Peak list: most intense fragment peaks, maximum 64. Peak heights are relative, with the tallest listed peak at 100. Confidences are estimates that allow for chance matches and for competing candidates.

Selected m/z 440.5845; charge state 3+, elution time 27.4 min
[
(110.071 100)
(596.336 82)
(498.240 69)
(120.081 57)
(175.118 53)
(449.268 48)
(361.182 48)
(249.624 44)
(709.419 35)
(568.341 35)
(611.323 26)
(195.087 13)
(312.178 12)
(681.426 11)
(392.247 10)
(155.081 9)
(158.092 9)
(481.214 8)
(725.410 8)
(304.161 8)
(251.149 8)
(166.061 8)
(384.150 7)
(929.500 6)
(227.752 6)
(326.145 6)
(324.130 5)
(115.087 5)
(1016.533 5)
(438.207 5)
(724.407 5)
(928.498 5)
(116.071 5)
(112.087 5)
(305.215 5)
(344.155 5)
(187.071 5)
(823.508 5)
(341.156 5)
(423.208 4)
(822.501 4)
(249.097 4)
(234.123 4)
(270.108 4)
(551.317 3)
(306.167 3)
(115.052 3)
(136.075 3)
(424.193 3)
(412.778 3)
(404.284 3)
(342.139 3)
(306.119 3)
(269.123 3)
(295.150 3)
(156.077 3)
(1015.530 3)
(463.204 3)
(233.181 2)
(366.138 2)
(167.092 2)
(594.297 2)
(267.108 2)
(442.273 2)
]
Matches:
1. [TMTpro]-SGFLIHGER, probability 99%
Mods: a TMTpro tag on the N-terminus
Chemical formula: C53[13C]7H95N15[15N]2O16
Calculated monoisotopic mass: 1318.7318 Da
Precursor error: -0.1 ppm
Bonds covered: 8 of 8
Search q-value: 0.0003
Protein's organism: Homo sapiens
Precursor neutral mass: 1318.732 Da
Stretches of unproven order: none
Fragment ions: {"imm(H)": 110.07, "imm(R-NH3)": 112.09, "imm(F)": 120.08, "y1-NH3": 158.09, "internal HG-CO": 167.09, "y1": 175.12, "internal GE": 187.07, "internal HG": 195.09, "y4^2": 249.62, "internal IH": 251.15, "y2": 304.16, "tag ion": 305.22, "internal HGE-H2O": 306.12, "y5^2": 306.17, "internal HGE": 324.13, "y3-NH3": 344.16, "y3": 361.18, "b1": 392.25, "b2": 449.27, "y4-NH3": 481.21, "y4": 498.24, "a3": 568.34, "y5-NH3": 594.30, "b3": 596.34, "y5": 611.32, "a4": 681.43, "b4": 709.42, "y6": 724.41, "b5": 822.50, "y8": 928.50}

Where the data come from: Organism: Homo sapiens. Experimental condition: material: cells. Protein digestion was performed with trypsin. Note that fragmentation was by HCD.